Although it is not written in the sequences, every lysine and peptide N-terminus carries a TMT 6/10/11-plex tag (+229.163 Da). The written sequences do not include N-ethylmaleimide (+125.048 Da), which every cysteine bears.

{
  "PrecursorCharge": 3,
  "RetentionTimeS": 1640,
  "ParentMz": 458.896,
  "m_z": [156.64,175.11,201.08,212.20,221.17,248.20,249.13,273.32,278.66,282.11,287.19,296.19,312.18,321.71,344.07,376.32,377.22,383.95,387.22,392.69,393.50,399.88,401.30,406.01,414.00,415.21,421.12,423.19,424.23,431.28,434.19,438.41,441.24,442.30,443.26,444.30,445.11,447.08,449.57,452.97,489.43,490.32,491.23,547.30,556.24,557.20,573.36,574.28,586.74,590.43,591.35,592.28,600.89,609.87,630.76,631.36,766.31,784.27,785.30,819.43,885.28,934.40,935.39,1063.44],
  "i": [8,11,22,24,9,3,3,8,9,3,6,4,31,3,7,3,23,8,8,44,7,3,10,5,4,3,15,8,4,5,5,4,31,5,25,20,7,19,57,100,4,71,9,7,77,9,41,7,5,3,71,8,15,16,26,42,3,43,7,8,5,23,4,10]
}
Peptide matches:
#1 FLTCDEHR, 99%
Elemental formula: C57[13C]4H92N15[15N]O18S; Explained intensity: 67%; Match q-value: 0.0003; Species: Mus musculus
Assigned peaks:
175.11 → y1
312.18 → y2
156.64 → y2++
441.24 → y3
221.17 → y3++
556.24 → y4
278.66 → y4++
784.27 → y5
392.69 → y5++
885.28 → y6
443.26 → y6++
377.22 → b1
490.32 → b2
591.35 → b3
819.43 → b4
934.40 → b5
1063.44 → b6
600.89 → b7++
423.19 → y3-H2O
766.31 → y5-H2O
434.19 → y6-H2O++
573.36 → b3-H2O
401.30 → b4-H2O++
452.97 → precursor-H2O+++
442.30 → y3 13C
491.23 → b2 13C
557.20 → y4 13C
574.28 → b3-H2O 13C
592.28 → b3 13C
785.30 → y5 13C
935.39 → b5 13C

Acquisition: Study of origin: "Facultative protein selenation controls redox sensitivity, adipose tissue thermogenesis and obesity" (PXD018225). The sample originates from Mus musculus. Protease used: trypsin. Note that the data were acquired on LTQ Orbitrap Velos with CID fragmentation. The fragment scans are low resolution (about ±0.5 m/z).